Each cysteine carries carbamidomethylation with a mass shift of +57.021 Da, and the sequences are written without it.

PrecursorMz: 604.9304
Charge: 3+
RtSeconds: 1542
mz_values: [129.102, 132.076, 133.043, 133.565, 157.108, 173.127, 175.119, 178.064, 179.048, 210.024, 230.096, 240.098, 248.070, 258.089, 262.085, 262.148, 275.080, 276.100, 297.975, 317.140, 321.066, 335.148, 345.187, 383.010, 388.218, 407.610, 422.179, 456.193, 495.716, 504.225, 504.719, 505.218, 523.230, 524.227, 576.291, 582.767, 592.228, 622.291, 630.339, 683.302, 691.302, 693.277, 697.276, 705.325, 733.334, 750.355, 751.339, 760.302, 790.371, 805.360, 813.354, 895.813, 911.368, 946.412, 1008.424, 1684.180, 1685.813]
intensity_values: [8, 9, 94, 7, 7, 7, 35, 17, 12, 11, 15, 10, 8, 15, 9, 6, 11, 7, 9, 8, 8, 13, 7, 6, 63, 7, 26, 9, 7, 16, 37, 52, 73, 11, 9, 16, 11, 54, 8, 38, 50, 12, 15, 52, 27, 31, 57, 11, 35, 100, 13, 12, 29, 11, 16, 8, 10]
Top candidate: RTSCVSNPCQ[+0.9840]VTCSR [99%]
Mods: deamidation on Q10
Matched intensity: 54%
Backbone bonds with an ion: 10 of 14
Source protein: Keratin-associated protein 11-1 (KRTAP11-1, Q8IUC1)
Species: Homo sapiens
Order not shown by the fragments: R1-S3, V5-N7
Ions assigned:
133.043	imm(C(cam))
157.108	y1-H2O
175.119	y1
230.096	PC-CO internal
248.070	SC internal
258.089	PC internal
262.085	TC internal
262.148	y2
345.187	b3
422.179	y3
456.193	y7²⁺
495.716	y8-H2O²⁺
504.719	y8²⁺
505.218	b4
523.230	y4
622.291	y5
733.334	y6-H2O
751.339	y6
805.360	b7
911.368	y7
1008.424	y8

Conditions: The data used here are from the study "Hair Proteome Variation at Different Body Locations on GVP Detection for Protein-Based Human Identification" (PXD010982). The sample was prepared from Homo sapiens. Proteins were proteolysed with trypsin. These are HCD spectra acquired on Q Exactive.